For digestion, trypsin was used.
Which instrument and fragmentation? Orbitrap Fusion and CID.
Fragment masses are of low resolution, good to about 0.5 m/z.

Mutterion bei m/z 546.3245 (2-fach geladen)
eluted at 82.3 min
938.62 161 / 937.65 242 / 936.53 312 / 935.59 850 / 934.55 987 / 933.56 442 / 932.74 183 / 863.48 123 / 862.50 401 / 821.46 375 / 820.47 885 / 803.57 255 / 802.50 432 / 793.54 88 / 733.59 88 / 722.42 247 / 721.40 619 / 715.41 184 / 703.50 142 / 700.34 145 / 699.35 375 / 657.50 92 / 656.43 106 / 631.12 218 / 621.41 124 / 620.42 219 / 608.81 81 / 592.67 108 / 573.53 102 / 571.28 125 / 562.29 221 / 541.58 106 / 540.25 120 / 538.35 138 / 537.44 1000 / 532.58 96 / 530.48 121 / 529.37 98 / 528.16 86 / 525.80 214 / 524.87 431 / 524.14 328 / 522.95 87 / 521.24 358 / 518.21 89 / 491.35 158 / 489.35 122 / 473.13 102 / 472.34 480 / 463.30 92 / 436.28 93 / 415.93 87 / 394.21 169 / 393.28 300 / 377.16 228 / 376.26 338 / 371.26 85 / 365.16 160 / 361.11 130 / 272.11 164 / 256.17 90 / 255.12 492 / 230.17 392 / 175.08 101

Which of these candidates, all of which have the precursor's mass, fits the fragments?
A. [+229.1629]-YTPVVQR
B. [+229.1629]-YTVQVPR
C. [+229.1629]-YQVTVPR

Pick C, [+229.1629]-YQVTVPR. Matching the b and y ions to the spectrum gives 3 for A, 7 for B and 11 for C.

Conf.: high, 99%
Fragment annotation: 537.44 is prec-H2O²⁺, 820.47 is b5, 721.40 is b4, 472.34 is y4, 802.50 is b5-H2O, 699.35 is y6, 821.46 is b5 13C, 521.24 is b2, 393.28 is b1, 803.57 is b5-H2O 13C, 722.42 is b4 13C, 620.42 is b3, 272.11 is y2, 365.16 is a1, 700.34 is y6 13C, 571.28 is y5, 175.08 is y1, 371.26 is y3